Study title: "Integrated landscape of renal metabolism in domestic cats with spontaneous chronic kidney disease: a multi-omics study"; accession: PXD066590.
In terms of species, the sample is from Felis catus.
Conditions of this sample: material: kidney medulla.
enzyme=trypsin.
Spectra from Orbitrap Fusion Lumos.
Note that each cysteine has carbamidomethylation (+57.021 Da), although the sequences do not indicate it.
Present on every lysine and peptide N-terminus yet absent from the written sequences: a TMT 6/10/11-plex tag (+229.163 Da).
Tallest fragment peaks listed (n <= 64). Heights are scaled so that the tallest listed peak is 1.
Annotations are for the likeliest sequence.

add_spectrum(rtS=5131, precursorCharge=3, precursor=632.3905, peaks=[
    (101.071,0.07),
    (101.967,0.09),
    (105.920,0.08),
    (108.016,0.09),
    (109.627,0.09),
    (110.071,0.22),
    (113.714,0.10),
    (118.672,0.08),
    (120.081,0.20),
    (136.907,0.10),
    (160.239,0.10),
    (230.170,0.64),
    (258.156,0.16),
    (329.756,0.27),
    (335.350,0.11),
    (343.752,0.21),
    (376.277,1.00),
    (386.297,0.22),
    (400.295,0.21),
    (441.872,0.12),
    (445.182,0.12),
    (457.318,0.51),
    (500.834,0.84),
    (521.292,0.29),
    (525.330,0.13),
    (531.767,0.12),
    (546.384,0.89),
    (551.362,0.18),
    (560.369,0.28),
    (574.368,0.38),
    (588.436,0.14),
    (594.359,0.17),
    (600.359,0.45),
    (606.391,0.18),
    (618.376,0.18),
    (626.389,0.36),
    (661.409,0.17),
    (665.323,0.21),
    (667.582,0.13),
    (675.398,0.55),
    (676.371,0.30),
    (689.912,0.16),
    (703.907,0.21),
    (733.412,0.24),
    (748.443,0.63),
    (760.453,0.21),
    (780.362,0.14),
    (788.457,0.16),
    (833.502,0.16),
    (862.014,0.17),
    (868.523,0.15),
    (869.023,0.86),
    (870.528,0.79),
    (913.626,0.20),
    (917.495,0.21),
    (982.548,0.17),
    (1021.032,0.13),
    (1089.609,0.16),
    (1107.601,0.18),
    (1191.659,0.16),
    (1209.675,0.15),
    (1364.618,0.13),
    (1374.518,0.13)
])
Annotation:
376.277  y1
546.384  y3
661.409  y4
748.443  y5
982.548  y7
1209.675  y9
343.752  b2²⁺
400.295  b3²⁺
913.626  b4
457.318  b4²⁺
500.834  b5²⁺
574.368  b6²⁺
675.398  b8²⁺
703.907  b9²⁺
760.453  b10²⁺
1191.659  y9-H2O
626.389  precursor-H2O³⁺
120.081  immonium F
230.170  cleaved tag
Leading candidate: KVLNSFSDGLK (0.99)
Monoisotopic mass: 1894.1496 Da
Error: +0.0 ppm
Explained intensity: 47%
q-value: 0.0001
Neutral mass: 1894.150 Da